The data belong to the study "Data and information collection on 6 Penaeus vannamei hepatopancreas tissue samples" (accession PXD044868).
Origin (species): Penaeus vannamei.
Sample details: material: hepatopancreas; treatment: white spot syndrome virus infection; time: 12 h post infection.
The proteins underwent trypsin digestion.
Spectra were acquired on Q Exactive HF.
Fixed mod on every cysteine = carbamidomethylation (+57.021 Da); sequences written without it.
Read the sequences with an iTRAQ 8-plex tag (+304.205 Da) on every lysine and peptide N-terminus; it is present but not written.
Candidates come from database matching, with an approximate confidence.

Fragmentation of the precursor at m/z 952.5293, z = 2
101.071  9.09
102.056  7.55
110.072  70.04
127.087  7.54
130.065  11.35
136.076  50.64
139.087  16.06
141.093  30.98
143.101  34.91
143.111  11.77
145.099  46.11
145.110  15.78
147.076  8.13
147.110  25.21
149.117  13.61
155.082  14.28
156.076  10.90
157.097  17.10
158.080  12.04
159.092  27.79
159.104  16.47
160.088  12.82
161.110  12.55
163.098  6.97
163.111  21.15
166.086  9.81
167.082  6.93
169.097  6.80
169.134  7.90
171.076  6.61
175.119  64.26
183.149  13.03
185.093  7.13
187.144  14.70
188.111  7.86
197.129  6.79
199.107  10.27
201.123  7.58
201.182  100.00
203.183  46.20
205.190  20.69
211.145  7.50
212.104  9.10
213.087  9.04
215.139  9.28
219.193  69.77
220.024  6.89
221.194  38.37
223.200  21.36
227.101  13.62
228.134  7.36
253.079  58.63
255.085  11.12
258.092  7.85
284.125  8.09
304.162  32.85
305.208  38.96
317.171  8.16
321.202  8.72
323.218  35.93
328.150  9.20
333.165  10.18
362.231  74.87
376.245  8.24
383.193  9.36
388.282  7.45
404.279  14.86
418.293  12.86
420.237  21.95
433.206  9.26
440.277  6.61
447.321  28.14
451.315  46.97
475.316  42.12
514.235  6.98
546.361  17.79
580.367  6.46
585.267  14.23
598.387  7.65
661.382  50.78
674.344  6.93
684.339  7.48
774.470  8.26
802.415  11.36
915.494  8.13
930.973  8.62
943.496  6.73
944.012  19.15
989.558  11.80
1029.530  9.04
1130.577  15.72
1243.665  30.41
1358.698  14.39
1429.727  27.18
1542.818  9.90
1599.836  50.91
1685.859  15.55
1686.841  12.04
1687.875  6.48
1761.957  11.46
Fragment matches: y(1) +R at 175.119, y(2) +E at 304.162, y(3) +E at 433.206, y(5) +QI at 674.344, y(6) +Q at 802.415, y(7) +L at 915.494, y(8) +N at 1029.530, y(9) +T at 1130.577, y(10) +L at 1243.665, y(11) +D at 1358.698, y(12) +A at 1429.727, y(13) +I at 1542.818, b(1) +G at 362.231, b(2) +I at 475.316, b(3) +A at 546.361, b(4) +D at 661.382, b(5) +L at 774.470, b(7) +TN at 989.558, a(2) at 447.321, parent-17(2+) at 944.012, Q immonium at 101.071, E immonium at 102.056
Rank 1: GIADLTNLQQIEER
Confidence in the match: very strong, 99%
Close rivals: n/a
PTMs: only the fixed ones | Calculated monoisotopic mass: 1903.0318 Da | Precursor mass error: +6.5 ppm | Matched intensity: 26% | Cleavages seen: 12 of 13 | From protein: Peroxinectin (C7M84_016595, A0A3R7QF35) | Location: 132-145 | Species: Penaeus vannamei | Order not fixed by the main ion series: Q10-I11